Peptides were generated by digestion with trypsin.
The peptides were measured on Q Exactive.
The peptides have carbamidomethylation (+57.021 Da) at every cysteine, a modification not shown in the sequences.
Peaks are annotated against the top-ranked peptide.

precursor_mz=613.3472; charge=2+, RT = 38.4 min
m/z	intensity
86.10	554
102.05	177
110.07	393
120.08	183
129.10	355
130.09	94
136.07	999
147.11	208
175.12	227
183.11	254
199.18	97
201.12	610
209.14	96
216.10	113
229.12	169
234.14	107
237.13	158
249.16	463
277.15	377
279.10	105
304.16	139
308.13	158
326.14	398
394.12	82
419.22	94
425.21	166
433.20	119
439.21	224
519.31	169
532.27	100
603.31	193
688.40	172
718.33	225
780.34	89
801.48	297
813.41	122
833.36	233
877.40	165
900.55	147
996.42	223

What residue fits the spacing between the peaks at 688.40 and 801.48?
Subtraction gives 113.08, which matches the residue mass of leucine or isoleucine (L/I) (113.08).

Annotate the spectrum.
86.10	imm L/I
110.07	imm H
129.10	y1-18
130.09	y1-17
147.11	y1
234.14	y2
308.13	b3-18
326.14	b3
419.22	y4
425.21	b4
519.31	y10^2
688.40	y7
801.48	y8
900.55	y9

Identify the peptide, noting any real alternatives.
TSHVIGLVNASK
P(correct): 99%
Probably co-isolated: EVYDDAVEER (2+), giving y1 175.12, b2 229.12, y2 304.16, y3 433.20, y4 532.27, y5 603.31, y6 718.33, y7 833.36, y8 996.42